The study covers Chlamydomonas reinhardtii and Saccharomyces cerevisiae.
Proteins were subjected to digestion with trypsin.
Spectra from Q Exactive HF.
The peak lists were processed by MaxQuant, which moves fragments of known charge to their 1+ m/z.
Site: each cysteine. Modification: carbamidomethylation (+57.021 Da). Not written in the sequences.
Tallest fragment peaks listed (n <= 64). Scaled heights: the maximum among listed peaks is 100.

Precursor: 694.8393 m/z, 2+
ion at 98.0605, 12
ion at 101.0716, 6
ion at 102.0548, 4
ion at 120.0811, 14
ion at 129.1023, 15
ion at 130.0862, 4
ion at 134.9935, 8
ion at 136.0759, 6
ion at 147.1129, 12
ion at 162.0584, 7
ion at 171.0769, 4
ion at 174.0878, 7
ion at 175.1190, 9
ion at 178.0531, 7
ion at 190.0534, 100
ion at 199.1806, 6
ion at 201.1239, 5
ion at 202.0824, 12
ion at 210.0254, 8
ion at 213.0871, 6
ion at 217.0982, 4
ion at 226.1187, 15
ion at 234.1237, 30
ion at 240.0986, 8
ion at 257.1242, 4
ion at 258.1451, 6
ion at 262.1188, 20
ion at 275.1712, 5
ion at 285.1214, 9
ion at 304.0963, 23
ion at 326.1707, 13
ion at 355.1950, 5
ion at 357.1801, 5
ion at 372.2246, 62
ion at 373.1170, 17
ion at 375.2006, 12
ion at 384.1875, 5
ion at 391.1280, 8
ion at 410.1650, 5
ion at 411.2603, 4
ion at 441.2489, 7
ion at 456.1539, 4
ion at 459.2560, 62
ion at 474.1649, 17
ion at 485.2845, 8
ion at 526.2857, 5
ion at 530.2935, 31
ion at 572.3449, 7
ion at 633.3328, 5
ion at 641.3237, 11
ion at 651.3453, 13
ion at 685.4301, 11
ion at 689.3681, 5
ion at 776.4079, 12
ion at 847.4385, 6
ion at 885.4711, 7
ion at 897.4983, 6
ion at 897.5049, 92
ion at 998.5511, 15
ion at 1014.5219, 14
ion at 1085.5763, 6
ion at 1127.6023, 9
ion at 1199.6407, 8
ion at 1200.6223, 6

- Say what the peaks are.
  147.11 y_1+ +K; 275.17 y_2+ +Q; 372.22 y_3+ +P; 459.26 y_4+ +S; 572.34 y_5+ +I; 685.43 y_6+ +L; 897.50 y_8+ +PD; 998.55 y_9+ +T; 1085.58 y_10+ +S; 190.05 b_1+ +(ac)-M(ox); 304.10 b_2+ +N; 391.13 b_3+ +S; 129.10 y_1-H2O+; 130.09 y_1-NH3+; 258.15 y_2-NH3+; 355.20 y_3-NH3+; 441.25 y_4-H2O+; 240.10 b_2-CH4SO+; 373.12 b_3-H2O+; 474.16 b_4-H2O+; 162.06 a_1+; 174.09 internal NS-CO; 201.12 internal IS; 202.08 internal NS; 213.09 internal PD; 226.12 internal PQ; 326.17 internal PDL; 411.26 internal LISP; 526.29 internal PDLIS; 101.07 immonium Q

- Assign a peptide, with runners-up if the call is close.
  (ac)-M(ox)NSTPDLISPQK [0.99]

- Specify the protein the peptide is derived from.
  Low-affinity glucose transporter HXT1 (HXT1, P32465, Saccharomyces cerevisiae), residues 1 to 12 (shared; other genes: 1).